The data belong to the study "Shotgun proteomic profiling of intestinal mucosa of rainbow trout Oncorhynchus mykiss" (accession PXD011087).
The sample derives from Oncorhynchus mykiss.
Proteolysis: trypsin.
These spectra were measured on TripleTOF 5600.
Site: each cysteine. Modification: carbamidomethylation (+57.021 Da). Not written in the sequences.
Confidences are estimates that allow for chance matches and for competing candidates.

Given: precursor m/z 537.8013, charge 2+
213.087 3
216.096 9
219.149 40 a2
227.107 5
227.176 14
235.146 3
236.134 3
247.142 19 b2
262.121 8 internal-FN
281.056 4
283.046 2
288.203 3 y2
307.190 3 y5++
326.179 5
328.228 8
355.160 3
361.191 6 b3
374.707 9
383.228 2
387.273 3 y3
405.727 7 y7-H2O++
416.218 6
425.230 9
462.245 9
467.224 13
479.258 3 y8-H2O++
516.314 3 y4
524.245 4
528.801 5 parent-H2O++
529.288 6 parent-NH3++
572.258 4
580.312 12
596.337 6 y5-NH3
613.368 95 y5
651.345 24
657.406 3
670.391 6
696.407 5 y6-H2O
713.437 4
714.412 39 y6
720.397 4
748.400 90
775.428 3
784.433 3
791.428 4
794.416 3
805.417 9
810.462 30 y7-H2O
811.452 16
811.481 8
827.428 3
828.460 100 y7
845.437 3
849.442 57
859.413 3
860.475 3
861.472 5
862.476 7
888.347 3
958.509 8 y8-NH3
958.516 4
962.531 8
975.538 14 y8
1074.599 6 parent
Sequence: VFNTPEVLR
Match probability: 99%
Alternative assignments: none in contention
Modified residues: none
Molecular formula: C49H79N13O14
Error: +1.0 ppm
Matched intensity: 51%
Bonds covered: 7 of 8
Stretches of unproven order: L8-R9
Likely interfering peptide: ILTPAIYER [z=2] - 227.176 is b2 | 467.224 is y3 | 580.312 is y4 | 651.345 is y5 | 748.400 is y6 | 962.531 is y8